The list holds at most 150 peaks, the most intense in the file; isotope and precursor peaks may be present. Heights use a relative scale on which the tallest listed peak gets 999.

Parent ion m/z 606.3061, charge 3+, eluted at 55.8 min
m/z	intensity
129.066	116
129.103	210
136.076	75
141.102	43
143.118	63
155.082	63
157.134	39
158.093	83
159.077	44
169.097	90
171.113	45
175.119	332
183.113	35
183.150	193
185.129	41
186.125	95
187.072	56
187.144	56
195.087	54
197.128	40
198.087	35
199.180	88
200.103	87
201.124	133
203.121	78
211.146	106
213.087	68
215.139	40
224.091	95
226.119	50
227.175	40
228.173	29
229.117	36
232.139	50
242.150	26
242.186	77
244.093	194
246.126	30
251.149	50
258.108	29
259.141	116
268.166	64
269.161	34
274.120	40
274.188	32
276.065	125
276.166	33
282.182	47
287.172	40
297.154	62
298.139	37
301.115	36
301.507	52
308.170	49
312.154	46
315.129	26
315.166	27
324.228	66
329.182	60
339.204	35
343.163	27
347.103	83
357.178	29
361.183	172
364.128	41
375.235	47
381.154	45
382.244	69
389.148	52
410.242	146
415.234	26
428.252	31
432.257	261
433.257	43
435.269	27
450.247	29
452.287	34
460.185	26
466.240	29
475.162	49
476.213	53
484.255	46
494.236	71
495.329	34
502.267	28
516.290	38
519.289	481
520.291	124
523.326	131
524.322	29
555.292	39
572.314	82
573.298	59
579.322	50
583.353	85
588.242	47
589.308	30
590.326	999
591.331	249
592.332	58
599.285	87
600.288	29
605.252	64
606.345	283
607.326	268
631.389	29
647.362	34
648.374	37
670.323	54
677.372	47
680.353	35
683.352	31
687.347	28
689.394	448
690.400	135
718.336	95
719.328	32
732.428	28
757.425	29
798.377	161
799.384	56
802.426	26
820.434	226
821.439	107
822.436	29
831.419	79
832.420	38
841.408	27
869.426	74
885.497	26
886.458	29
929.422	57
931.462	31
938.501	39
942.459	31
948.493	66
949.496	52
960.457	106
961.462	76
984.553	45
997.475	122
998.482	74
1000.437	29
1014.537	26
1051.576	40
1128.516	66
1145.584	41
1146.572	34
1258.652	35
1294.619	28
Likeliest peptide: AGAPILC(cam)DAQMVASGVTR, probability 0.99
Monoisotopic mass: 1815.8971 Da; Cleavages seen: 16 of 17; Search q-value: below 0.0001; Neutral mass: 1815.896 Da; Order not fixed by the main ion series: A1-G2
Explained peaks: b2+ = 129.066, int AP-CO = 141.102, int VA-CO = 143.118, y1-NH3+ = 158.093, int AS = 159.077, int AP = 169.097, int VA = 171.113, y1+ = 175.119, int VT-H2O = 183.113, int PI-CO = 183.150, int DA = 187.072, int IL-CO = 199.180, b3+ = 200.103, int VT = 201.124, int PI = 211.146, int GAP = 226.119, int IL = 227.175, int LC(cam)-CO = 246.126, y2-NH3+ = 259.141, a4+ = 269.161, int LC(cam) = 274.120, int C(cam)D = 276.065, y2+ = 276.166, int API = 282.182, b4+ = 297.154, int DAQ = 315.129, int VASG = 315.166, int PIL = 324.228, int GAPI = 339.204, int C(cam)DA = 347.103, y3+ = 375.235, a5+ = 382.244, int LC(cam)D = 389.148, b5+ = 410.242, y4-NH3+ = 415.234, y4+ = 432.257, y4+ 13C = 433.257, int LC(cam)DA = 460.185, y9-NH3++ = 466.240, int C(cam)DAQ = 475.162, a6+ = 495.329, y5-NH3+ = 502.267, y5+ = 519.289, y5+ 13C = 520.291, b6+ = 523.326, y6-H2O+ = 572.314, y6-NH3+ = 573.298, y6+ = 590.326, y6+ 13C = 591.331, y6+ 13C2 = 592.332, int PILC(cam)D = 599.285, int PILC(cam)D 13C = 600.288, int PILC(cam)DA = 670.323, b7+ = 683.352, y7+ = 689.394, y7+ 13C = 690.400, b8+ = 798.377, b8+ 13C = 799.384, y8-H2O+ = 802.426, y8+ = 820.434, y8+ 13C = 821.439, y8+ 13C2 = 822.436, b9+ = 869.426, y9-NH3+ = 931.462, y9+ = 948.493, y9+ 13C = 949.496, b10+ = 997.475, b10+ 13C = 998.482, b11+ = 1128.516

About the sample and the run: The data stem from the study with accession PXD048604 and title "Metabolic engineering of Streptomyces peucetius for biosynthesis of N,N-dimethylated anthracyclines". Organism of origin: Streptomyces peucetius subsp. caesius. The peptides result from digestion with trypsin. Recorded with HCD fragmentation (instrument: Q Exactive HF).